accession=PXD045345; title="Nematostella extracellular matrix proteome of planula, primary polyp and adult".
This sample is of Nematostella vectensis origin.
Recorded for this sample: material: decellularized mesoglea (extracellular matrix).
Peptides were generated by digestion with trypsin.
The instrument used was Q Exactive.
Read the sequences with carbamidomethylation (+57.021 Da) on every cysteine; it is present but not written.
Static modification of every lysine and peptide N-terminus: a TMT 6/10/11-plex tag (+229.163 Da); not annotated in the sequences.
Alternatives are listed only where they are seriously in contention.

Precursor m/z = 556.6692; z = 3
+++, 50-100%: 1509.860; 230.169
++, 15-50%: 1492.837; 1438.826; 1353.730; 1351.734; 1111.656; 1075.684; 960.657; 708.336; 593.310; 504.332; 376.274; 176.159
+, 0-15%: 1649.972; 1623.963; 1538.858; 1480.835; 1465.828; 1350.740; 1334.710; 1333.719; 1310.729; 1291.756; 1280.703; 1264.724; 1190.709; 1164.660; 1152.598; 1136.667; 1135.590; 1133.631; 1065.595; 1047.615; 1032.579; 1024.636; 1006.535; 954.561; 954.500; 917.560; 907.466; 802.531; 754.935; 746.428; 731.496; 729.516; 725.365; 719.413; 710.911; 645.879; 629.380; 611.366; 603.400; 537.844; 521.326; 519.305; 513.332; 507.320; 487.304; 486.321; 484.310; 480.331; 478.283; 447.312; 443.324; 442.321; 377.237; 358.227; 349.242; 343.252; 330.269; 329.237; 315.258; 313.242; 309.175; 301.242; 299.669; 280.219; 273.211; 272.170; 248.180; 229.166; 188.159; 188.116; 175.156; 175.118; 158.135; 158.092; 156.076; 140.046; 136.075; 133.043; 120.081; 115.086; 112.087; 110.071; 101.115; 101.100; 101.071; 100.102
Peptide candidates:
#1 FTDDKVQK (prob. 99%)
Molecular formula: C67[13C]12H129N14[15N]3O21 | Precursor error: -0.3 ppm | Share of listed intensity explained: 41% | Bond coverage: 7 of 7 | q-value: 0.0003 | Protein's organism: Nematostella vectensis | Observed mass: 1666.986 Da | Order taken from the database: none
Identified fragments:
m/z 376.274: y1+
m/z 504.332: y2+
m/z 603.400: y3+
m/z 960.657: y4+
m/z 1075.684: y5+
m/z 1190.709: y6+
m/z 1291.756: y7+
m/z 377.237: b1+
m/z 478.283: b2+
m/z 593.310: b3+
m/z 708.336: b4+
m/z 1065.595: b5+
m/z 1164.660: b6+
m/z 486.321: y2-H2O+
m/z 487.304: y2-NH3+
m/z 349.242: a1+
m/z 1136.667: a6+
m/z 101.071: Q immonium
m/z 120.081: F immonium
m/z 230.169: intact tag